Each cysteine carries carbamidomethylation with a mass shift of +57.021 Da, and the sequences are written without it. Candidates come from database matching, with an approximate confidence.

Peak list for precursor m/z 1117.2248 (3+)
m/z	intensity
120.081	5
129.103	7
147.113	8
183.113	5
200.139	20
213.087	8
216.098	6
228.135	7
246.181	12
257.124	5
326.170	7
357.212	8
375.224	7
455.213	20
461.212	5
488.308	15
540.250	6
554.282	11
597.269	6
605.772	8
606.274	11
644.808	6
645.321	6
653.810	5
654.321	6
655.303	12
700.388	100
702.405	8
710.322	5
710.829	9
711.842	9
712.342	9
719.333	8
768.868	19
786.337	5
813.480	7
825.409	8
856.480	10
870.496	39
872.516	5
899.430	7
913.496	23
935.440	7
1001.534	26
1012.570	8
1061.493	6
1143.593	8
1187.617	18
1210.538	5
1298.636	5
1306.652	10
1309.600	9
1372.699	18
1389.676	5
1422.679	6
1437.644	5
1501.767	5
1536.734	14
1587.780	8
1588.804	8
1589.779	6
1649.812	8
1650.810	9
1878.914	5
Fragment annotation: y1 (147.113); y2 (246.181); y3 (375.224); y4 (488.308); y6 (700.388); y7 (813.480); y8 (870.496); y9 (1001.534); y10 (1187.617); y12 (1372.699); y14 (1587.780); b2 (228.135); b13^2 (653.810); b14^2 (719.333); b15 (1536.734); b15^2 (768.868); b16 (1649.812); b16^2 (825.409); y1-H2O (129.103); y3-H2O (357.212); y11-NH3 (1298.636); b13-H2O^2 (644.808); b14-H2O^2 (710.322); b27-H2O^2 (1422.679); a2 (200.139); int(PD) (213.087); int(SQ) (216.098); int(LPD) (326.170); int(PDLE) (455.213); int(PDLEV) (554.282); b14-H2O^2 13C (710.829); b16 13C (1650.810)
Call: NLPGGAWHSIEGSMVILSQGQWMGLPDLEVK [99%]
Elemental formula: C150H233N39O44S2 | Monoisotopic mass: 3348.6635 Da | Explained intensity: 65% | Cleavages seen: 16 of 30 | Source protein: Oxidative stress-induced growth inhibitor 1 (OSGIN1, Q9UJX0) | Residues: 125-155 | Organism: Homo sapiens | Precursor neutral mass: 3348.653 Da | Stretches of unproven order: N1-L2, P3-S13, S18-Q19, G20-Q21, P26-D27

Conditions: Derived from Homo sapiens. The proteins were cleaved with trypsin. For these spectra the fragmentation method was HCD.